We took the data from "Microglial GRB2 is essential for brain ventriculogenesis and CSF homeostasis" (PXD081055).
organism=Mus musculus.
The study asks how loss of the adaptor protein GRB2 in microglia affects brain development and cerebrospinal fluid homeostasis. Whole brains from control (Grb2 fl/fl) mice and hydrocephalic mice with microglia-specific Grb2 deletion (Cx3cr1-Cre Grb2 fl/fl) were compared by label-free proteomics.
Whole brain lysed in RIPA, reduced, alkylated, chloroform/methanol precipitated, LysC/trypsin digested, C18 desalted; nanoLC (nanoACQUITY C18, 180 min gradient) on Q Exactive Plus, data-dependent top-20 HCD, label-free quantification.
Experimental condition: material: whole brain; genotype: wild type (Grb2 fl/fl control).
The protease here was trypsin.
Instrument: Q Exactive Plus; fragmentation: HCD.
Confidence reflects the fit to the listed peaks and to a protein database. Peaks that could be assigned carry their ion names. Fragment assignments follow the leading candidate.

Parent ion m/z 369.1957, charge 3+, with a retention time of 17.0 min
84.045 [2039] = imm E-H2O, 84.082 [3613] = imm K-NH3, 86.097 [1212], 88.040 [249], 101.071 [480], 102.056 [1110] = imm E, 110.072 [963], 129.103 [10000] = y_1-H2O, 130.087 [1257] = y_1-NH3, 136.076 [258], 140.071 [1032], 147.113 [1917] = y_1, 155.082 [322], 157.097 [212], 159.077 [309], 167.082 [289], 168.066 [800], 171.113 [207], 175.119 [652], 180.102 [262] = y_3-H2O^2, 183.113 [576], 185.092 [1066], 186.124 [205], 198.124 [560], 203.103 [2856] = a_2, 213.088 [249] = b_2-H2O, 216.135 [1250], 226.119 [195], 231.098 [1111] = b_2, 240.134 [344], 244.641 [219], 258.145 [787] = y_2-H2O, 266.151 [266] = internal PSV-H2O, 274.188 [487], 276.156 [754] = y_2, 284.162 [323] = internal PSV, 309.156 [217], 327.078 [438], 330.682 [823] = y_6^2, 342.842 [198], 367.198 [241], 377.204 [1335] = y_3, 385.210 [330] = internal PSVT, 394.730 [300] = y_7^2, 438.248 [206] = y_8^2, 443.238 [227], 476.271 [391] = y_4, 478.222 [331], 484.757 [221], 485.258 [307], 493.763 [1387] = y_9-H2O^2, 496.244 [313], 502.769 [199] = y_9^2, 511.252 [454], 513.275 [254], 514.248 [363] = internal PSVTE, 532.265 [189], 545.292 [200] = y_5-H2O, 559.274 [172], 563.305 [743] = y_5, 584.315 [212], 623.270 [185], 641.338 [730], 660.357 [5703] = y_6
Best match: TESKPSVTEK (0.99)
Modifications: none; Chemical formula: C46H80N12O19; Monoisotopic mass: 1104.5663 Da; Bond coverage: 9 of 9; Taxon: Mus musculus; Measured neutral mass: 1104.565 Da